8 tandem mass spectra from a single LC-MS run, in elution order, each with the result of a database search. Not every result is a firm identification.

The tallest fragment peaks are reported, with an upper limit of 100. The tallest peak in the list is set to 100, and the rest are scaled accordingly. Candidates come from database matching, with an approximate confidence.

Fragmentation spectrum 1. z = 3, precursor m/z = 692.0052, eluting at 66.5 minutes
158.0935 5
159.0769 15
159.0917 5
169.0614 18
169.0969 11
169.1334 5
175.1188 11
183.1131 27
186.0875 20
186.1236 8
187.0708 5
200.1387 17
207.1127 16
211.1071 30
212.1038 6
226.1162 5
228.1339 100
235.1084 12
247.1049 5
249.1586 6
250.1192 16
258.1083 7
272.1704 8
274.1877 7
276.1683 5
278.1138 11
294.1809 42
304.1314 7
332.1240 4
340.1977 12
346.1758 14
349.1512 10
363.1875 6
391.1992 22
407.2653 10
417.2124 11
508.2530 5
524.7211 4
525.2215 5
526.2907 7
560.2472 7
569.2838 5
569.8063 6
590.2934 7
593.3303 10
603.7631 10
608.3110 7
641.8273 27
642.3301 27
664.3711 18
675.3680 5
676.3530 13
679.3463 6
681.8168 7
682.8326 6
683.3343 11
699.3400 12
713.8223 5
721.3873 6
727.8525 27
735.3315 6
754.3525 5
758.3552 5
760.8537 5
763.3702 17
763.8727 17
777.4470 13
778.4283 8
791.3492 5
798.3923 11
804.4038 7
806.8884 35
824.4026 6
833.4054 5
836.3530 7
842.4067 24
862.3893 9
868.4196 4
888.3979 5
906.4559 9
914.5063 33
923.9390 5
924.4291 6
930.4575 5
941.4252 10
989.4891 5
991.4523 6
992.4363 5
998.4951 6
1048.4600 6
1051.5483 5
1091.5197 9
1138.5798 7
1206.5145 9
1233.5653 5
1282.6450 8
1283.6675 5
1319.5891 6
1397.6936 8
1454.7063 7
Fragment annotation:
ion	m/z
y2	294.1809
y3	407.2653
y5	593.3303
y6	664.3711
y7	777.4470
y8	914.5063
y9	1051.5483
y9^2+	526.2907
y10	1138.5798
y10^2+	569.8063
y12	1282.6450
y12^2+	641.8273
y13	1397.6936
y13^2+	699.3400
y14	1454.7063
y14^2+	727.8525
y15^2+	763.3702
y16^2+	806.8884
y17^2+	842.4067
y18^2+	923.9390
b2	228.1339
b3	391.1992
y2-H2O	276.1683
y17-H2O^2+	833.4054
b2-NH3	211.1071
b16-H2O^2+	760.8537
a2	200.1387
int(AS)	159.0769
int(GE-H2O)	169.0614
int(GE)	187.0708
int(YA-CO)	207.1127
int(YA)	235.1084
int(NY-CO)	250.1192
int(AGE)	258.1083
int(NY)	278.1138
int(NYA)	349.1512
y12^2+ isotope	642.3301
y15^2+ isotope	763.8727
Match: LNYASAGN[+0.9840]GSSHHLAGELFK - confident
PTMs: deamidation on N8; Theoretical neutral mass: 2072.9916 Da; Mass error: +1.1 ppm; Intensity explained: 59%; Cleavages seen: 15 of 19

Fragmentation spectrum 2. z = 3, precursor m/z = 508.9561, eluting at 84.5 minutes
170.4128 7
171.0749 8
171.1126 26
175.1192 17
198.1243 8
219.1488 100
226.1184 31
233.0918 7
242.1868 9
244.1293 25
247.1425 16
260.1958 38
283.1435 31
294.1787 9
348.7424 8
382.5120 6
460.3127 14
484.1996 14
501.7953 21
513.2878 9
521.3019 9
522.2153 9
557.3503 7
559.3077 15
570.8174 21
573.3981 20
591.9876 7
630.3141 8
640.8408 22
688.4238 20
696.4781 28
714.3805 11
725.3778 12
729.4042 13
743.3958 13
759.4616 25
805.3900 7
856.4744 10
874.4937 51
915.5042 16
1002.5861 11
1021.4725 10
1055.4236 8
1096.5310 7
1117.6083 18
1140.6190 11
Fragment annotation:
ion	m/z
y2	294.1787
y5	521.3019
y7	729.4042
y9	915.5042
y11	1140.6190
y11^2+	570.8174
b2	171.1126
y10-H2O^2+	513.2878
Match: IGLTPQSVHALGGFK - probable
PTMs: none; Theoretical neutral mass: 1523.8460 Da; Mass error: +0.3 ppm; Intensity explained: 14%; Cleavages seen: 6 of 14

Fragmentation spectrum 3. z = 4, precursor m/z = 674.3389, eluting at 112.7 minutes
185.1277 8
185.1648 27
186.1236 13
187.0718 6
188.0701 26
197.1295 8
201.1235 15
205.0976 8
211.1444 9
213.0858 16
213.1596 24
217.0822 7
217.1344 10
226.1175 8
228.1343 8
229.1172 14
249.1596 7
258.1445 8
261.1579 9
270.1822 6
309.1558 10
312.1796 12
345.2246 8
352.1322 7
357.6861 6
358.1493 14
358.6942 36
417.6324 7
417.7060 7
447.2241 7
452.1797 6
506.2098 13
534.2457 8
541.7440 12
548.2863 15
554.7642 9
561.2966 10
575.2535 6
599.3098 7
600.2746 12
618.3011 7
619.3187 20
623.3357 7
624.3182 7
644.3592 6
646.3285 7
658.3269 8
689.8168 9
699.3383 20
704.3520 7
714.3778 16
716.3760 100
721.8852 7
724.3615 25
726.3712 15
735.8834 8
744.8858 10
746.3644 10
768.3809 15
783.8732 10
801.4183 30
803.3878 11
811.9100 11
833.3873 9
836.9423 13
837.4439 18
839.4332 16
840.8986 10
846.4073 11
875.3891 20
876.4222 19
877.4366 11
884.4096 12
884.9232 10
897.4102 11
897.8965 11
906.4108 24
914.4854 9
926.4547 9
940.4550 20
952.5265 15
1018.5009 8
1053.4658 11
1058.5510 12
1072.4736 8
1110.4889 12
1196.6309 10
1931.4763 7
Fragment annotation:
ion	m/z
y4	548.2863
y5	619.3187
y6	716.3760
y6^2+	358.6942
b2	358.1493
b4	600.2746
b5	699.3383
b6	846.4073
b8	1058.5510
b11^2+	704.3520
b12^2+	768.3809
b13^2+	811.9100
b14^2+	876.4222
b15^2+	940.4550
b13-NH3^2+	803.3878
Match: H[+57.0215]YEIVFIVHPDQSEQVPAMIER - possible / [+57.0215]-HYEIVFIVHPDQSEQVPAMIER - unlikely
The site of the modification is ambiguous.

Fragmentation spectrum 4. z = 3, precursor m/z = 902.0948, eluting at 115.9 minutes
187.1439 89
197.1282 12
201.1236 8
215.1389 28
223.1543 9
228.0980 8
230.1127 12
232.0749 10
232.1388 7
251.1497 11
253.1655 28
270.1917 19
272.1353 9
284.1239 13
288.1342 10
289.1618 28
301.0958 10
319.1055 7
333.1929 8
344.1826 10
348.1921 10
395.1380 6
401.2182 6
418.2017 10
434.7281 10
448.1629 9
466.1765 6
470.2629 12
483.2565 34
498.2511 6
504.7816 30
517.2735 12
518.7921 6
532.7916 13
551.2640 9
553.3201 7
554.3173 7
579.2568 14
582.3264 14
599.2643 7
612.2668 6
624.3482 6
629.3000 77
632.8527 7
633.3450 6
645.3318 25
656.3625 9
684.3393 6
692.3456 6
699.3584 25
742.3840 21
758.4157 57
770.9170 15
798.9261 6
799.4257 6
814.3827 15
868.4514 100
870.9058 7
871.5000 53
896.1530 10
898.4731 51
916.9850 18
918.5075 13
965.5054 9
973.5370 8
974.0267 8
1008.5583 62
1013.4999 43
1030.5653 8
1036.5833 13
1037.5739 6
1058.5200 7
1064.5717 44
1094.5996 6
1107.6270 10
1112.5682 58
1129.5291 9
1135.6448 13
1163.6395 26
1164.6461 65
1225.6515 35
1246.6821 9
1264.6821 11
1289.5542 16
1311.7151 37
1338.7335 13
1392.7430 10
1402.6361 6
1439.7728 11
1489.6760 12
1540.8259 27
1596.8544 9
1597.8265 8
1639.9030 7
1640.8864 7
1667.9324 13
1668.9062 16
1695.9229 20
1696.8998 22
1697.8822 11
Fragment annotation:
ion	m/z
y2	333.1929
y6	699.3584
y7	814.3827
y10	1129.5291
y11	1289.5542
y12	1402.6361
y13	1489.6760
b2	215.1389
b3	344.1826
b2-H2O	197.1282
b5-H2O	498.2511
b6-H2O	684.3393
b8-H2O	868.4514
a2	187.1439
Match: TIEATWLANSGASLC[+57.0215]DLSN[+0.9840]GTAHWK - probable
PTMs: carbamidomethylation on C15 and deamidation on N19; Theoretical neutral mass: 2703.2599 Da; Mass error: +1.0 ppm; Intensity explained: 19%; Cleavages seen: 9 of 24

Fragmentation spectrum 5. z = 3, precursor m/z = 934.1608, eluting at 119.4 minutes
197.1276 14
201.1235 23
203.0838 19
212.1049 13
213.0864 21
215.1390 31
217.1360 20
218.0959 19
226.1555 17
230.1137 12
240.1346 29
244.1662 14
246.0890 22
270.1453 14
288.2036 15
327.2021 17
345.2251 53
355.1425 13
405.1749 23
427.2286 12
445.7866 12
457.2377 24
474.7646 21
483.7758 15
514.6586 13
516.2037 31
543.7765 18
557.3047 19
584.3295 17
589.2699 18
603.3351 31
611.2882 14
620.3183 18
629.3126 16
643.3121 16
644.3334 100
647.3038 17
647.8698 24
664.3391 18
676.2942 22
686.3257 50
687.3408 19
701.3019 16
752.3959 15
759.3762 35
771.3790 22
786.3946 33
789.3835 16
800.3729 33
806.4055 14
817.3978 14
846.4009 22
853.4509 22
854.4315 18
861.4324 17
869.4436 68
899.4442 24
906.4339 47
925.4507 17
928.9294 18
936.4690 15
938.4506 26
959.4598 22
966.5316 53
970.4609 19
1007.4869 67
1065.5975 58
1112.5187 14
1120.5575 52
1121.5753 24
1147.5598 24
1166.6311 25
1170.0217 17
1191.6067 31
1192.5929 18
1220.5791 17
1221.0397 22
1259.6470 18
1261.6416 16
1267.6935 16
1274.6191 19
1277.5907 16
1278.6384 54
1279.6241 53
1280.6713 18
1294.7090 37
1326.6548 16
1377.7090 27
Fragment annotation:
ion	m/z
y2	288.2036
y3	345.2251
y5	557.3047
y6	644.3334
y7	759.3762
y8	906.4339
y9	1007.4869
y10	1120.5575
y11	1191.6067
y12	1278.6384
y13	1377.7090
y16^2+	817.3978
b7	752.3959
b8	853.4509
b8^2+	427.2286
b9	966.5316
b9^2+	483.7758
b10	1065.5975
b11	1166.6311
b13	1294.7090
b13^2+	647.8698
y5-H2O^2+	270.1453
b9-H2O^2+	474.7646
b12-H2O^2+	603.3351
int(TGA-H2O)	212.1049
int(TGA)	230.1137
Match: AAERPNLTIVTGAQVSALTFDSPDGLR picked at isotope +1 - confident
PTMs: none; Theoretical neutral mass: 2798.4563 Da; Intensity explained: 40%; Cleavages seen: 17 of 26

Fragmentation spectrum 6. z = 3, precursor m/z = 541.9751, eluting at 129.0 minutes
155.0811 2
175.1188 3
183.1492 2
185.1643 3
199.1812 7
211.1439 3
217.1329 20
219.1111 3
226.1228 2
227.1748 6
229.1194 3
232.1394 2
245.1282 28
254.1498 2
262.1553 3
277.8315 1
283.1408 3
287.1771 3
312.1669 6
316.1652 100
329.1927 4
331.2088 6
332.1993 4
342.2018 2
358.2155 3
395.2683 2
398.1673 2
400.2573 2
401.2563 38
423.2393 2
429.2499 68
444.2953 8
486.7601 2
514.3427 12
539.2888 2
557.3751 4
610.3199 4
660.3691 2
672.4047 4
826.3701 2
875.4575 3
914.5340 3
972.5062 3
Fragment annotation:
ion	m/z
y1	175.1188
y2	232.1394
y3	331.2088
y4	444.2953
y5	557.3751
y6	672.4047
y8	914.5340
b5	539.2888
b6	610.3199
a2	185.1643
Match: IVDPNAVELDLLVGR picked at isotope +1 - probable
PTMs: none; Theoretical neutral mass: 1621.9039 Da; Intensity explained: 10%; Cleavages seen: 9 of 14

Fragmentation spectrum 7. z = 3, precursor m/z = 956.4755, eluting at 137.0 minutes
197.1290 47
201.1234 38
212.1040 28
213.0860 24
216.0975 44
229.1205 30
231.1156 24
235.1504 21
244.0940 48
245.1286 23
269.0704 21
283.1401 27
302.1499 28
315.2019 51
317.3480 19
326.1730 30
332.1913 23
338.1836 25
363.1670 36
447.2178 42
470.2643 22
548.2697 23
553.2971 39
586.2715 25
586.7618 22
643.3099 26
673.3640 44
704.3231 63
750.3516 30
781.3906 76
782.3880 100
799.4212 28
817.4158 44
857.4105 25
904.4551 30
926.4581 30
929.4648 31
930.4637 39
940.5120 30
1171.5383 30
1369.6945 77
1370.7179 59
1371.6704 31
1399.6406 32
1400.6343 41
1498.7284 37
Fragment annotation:
ion	m/z
y4	332.1913
y5	447.2178
y8	704.3231
y9	817.4158
y14	1369.6945
y16^2+	799.4212
b8	781.3906
b11	1171.5383
b11^2+	586.2715
b13	1399.6406
b14	1498.7284
y2-NH3	201.1234
int(EVP)	326.1730
int(ENIL)	470.2643
int(PVENI)	553.2971
b13 isotope	1400.6343
Match: GSHTGELVFQDVEVPVENILGAEN[+0.9840]GGAK - probable
PTMs: deamidation on N24; Theoretical neutral mass: 2866.3985 Da; Mass error: +2.2 ppm; Intensity explained: 39%; Cleavages seen: 9 of 27

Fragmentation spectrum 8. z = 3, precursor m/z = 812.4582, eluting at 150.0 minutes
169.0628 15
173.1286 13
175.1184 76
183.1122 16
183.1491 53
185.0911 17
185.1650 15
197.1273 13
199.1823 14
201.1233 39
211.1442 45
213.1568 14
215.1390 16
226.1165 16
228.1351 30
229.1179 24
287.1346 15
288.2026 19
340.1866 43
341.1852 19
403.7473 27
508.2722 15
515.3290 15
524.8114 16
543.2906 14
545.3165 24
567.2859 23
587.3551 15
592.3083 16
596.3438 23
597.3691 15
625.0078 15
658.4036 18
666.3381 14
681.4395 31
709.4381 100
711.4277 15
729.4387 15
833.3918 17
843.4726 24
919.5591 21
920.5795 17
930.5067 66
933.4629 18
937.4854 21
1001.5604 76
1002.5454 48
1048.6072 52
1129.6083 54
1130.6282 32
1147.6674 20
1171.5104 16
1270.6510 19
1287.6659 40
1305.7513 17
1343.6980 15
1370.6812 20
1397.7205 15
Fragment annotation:
ion	m/z
y1	175.1184
y2	288.2026
y4	545.3165
y5	658.4036
y6	729.4387
y7	843.4726
y8	930.5067
y9	1001.5604
y10	1129.6083
y12	1287.6659
b5	596.3438
b6	709.4381
b7^2+	403.7473
b8	919.5591
b9	1048.6072
b9^2+	524.8114
b10	1147.6674
b12	1305.7513
b21^2+	1130.6282
y11-NH3^2+	592.3083
y12-NH3	1270.6510
a6	681.4395
int(PL-CO)	183.1491
int(EV-CO)	201.1233
int(PL)	211.1442
int(QP)	226.1165
int(EV)	229.1179
int(SAQ)	287.1346
int(PLE)	340.1866
Match: TRQPLLPLEVSAQASNALAWLR picked at isotope +1 - confident
PTMs: none; Theoretical neutral mass: 2433.3492 Da; Intensity explained: 67%; Cleavages seen: 15 of 21

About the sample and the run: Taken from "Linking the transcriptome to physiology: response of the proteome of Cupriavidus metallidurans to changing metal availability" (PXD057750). Species: Cupriavidus metallidurans CH34. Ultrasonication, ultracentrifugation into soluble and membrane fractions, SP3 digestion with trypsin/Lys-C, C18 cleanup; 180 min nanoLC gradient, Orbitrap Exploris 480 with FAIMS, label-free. Sample conditions: medium: Tris-buffered mineral salt medium with sodium gluconate. Protease for the digest: trypsin. Precursors were fragmented using HCD; instrument: Orbitrap Exploris 480.